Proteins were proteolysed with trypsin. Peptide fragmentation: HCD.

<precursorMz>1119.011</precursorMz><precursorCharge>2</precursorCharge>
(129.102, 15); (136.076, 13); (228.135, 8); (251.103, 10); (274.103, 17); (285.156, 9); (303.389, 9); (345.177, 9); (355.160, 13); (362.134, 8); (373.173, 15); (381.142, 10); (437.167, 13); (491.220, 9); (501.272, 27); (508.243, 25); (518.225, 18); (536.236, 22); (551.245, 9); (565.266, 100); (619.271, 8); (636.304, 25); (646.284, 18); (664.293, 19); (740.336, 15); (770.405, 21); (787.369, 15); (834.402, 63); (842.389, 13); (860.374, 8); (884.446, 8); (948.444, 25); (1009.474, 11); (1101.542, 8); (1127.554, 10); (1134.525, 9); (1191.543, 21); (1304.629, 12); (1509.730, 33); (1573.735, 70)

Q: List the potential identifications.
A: YSEGVQPGDLGWNPTAPM(+15.99)SSK - confident

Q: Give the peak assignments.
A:
y1-18 129.102
imm(Y) 136.076
internal-VQ 228.135
b2 251.103
internal-SEG 274.103
internal-GVQ 285.156
b3-18 362.134
internal-SEGV 373.173
b4 437.167
a5 508.243
b5-18 518.225
b5 536.236
y5 565.266
y6-17 619.271
y6 636.304
b6-18 646.284
b6 664.293
y8-64 770.405
y15^2+ 787.369
y8 834.402
y16-18^2+ 842.389
y9-64 884.446
y9 948.444
y11-64 1127.554
y10 1134.525
y11 1191.543
y12 1304.629
y15-64 1509.730
y15 1573.735